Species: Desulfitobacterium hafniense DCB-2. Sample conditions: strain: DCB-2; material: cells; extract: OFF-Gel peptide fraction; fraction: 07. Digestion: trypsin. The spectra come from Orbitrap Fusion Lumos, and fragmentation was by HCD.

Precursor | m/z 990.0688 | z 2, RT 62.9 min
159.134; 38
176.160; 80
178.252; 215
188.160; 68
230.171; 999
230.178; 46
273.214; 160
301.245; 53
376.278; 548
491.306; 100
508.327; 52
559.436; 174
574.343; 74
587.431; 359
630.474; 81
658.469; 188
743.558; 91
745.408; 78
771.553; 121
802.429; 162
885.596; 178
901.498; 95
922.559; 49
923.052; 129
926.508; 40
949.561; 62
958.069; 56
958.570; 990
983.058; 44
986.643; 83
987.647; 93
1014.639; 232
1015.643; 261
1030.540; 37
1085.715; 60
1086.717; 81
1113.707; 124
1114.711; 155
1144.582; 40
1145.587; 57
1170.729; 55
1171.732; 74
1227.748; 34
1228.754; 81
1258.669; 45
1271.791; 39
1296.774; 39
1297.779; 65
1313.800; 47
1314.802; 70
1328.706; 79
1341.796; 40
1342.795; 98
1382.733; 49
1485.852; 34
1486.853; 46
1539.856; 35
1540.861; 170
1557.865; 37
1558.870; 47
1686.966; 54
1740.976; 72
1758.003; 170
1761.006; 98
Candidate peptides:
#1 [TMT6plex]-K[TMT6plex]ALNEVGGNM[Oxidation]DK[TMT6plex] [99%]
Mods: a TMT 6/10/11-plex tag on the N-terminus, a TMT 6/10/11-plex tag on K1, oxidation on M10 and a TMT 6/10/11-plex tag on K12; Share of listed intensity explained: 59%; Bond coverage: 11 of 11; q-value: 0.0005; Source protein: Elongation factor Ts (tsf, B8FRG4)
Peak labels: 230.171: cleaved tag, 376.278: y(1), 491.306: y(2), 559.436: a(1), 574.343: y(3)-CH4SO, 587.431: b(1), 630.474: a(2), 658.469: b(2), 743.558: a(3), 745.408: y(5)-CH4SO, 771.553: b(3), 802.429: b(11)^2, 885.596: b(4), 901.498: y(7)-CH4SO, 958.069: prec-CH4SO^2, 986.643: a(5), 987.647: a(5)+i, 1014.639: b(5), 1015.643: b(5)+i, 1030.540: y(8)-CH4SO, 1085.715: a(6), 1113.707: b(6), 1114.711: b(6)+i, 1144.582: y(9)-CH4SO, 1170.729: b(7), 1171.732: b(7)+i, 1227.748: b(8), 1313.800: a(9), 1314.802: a(9)+i, 1328.706: y(11)-CH4SO, 1341.796: b(9), 1539.856: b(11)-CH4SO